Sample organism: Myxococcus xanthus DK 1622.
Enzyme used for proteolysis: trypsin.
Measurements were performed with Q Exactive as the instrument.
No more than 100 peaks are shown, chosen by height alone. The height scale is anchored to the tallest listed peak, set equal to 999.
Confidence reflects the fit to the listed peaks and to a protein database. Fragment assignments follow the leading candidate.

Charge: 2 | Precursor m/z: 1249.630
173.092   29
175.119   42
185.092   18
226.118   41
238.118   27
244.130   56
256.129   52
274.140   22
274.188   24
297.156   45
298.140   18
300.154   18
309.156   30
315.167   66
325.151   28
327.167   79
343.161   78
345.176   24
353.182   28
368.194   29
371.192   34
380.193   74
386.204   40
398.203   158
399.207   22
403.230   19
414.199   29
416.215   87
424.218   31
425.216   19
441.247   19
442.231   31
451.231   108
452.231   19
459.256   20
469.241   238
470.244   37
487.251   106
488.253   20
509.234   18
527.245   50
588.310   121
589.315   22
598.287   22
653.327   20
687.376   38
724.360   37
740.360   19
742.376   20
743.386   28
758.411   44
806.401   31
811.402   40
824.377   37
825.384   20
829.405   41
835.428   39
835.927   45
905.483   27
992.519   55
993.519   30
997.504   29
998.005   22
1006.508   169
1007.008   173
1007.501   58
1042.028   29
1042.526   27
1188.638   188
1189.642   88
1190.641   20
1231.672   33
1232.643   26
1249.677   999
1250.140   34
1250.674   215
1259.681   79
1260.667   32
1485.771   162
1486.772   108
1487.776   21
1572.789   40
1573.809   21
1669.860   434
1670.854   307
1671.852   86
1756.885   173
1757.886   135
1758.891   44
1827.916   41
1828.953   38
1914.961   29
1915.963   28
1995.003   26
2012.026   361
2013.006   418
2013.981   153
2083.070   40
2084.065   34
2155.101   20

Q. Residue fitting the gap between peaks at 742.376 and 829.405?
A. The two peaks differ by 87.029; this matches serine (S), residue mass 87.032.

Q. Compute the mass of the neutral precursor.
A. By the relation M = (m/z − 1.00728) × 2, M is 2497.245 Da.

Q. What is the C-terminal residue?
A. Arginine, R.

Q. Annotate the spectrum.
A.
175.119: y1+ +R
274.188: y2+ +V
403.230: y3+ +E
588.310: y5+ +GQ
687.376: y6+ +V
758.411: y7+ +A
905.483: y8+ +F
992.519: y9+ +S
1188.638: y11+ +PV
1259.681: y12+ +A
1485.771: y14+ +PE
743.386: y14++
1572.789: y15+ +S
1669.860: y16+ +P
835.428: y16++
1756.885: y17+ +S
1827.916: y18+ +A
1914.961: y19+ +S
2012.026: y20+ +P
1006.508: y20++
2083.070: y21+ +A
1042.028: y21++
173.092: b2+ +TA
274.140: b3+ +T
345.176: b4+ +A
416.215: b5+ +A
487.251: b6+ +A
742.376: b9+ +PSA
829.405: b10+ +S
386.204: y3-NH3+
1995.003: y20-NH3+
997.504: y20-H2O++
256.129: b3-H2O+
327.167: b4-H2O+
398.203: b5-H2O+
469.241: b6-H2O+
653.327: b8-H2O+
724.360: b9-H2O+
811.402: b10-H2O+
459.256: a6+
185.092: int(PS)
226.118: int(ATA-H2O)
244.130: int(ATA)
298.140: int(PEA)
315.167: int(ATAA)
343.161: int(PSAS)
414.199: int(VGQE)
527.245: int(PSASPS)
399.207: b5-H2O+ M+1
470.244: b6-H2O+ M+1
488.253: b6+ M+1
589.315: y5+ M+1
835.927: y16++ M+1
993.519: y9+ M+1
998.005: y20-H2O++ M+1
1007.008: y20++ M+1
1007.501: y20++ M+2
1042.526: y21++ M+1
1189.642: y11+ M+1
1190.641: y11+ M+2
1486.772: y14+ M+1
1487.776: y14+ M+2
1670.854: y16+ M+1
1671.852: y16+ M+2
1757.886: y17+ M+1
1758.891: y17+ M+2
1915.963: y19+ M+1
2084.065: y21+ M+1

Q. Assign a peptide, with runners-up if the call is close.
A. TATAAAPSASPSPEAPVSFAVGQEVR, firm